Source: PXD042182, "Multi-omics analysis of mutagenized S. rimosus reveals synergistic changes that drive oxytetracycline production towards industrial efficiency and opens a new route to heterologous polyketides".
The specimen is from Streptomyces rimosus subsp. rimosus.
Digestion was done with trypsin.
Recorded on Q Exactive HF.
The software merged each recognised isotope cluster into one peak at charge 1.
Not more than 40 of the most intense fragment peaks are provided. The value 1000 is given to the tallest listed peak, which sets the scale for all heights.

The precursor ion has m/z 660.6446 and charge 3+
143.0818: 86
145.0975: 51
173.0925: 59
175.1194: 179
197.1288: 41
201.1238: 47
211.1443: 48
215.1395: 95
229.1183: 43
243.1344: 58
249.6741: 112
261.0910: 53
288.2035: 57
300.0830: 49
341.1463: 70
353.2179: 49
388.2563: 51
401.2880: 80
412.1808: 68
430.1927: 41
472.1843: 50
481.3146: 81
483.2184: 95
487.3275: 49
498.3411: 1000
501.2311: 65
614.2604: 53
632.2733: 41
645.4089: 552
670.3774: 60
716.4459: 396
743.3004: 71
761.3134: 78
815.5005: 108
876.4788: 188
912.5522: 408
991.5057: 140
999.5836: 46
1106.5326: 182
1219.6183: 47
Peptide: AAEGTAMELDDC[+57.0215]AFPLLR - confident
PTMs: carbamidomethylation on C12; Calculated mass: 1978.9128 Da; From protein: Malate dehydrogenase (mdh1, A0ABY3Z0G5); Species: Streptomyces rimosus; Precursor neutral mass: 1978.912 Da; Order taken from the database: E3-T5
Ion assignments: 143.0818 = b2, 145.0975 = internal-TA-CO, 173.0925 = internal-TA, 175.1194 = y1, 201.1238 = internal-LD-CO, 211.1443 = internal-PL, 215.1395 = internal-EL-CO, 229.1183 = internal-LD, 243.1344 = internal-EL, 249.6741 = y4++, 261.0910 = internal-ME, 288.2035 = y2, 401.2880 = y3, 412.1808 = b5-H2O, 430.1927 = b5, 481.3146 = y4-NH3, 483.2184 = b6-H2O, 498.3411 = y4, 501.2311 = b6, 614.2604 = b7-H2O, 632.2733 = b7, 645.4089 = y5, 716.4459 = y6, 743.3004 = b8-H2O, 761.3134 = b8, 876.4788 = y7, 991.5057 = y8, 1106.5326 = y9, 1219.6183 = y10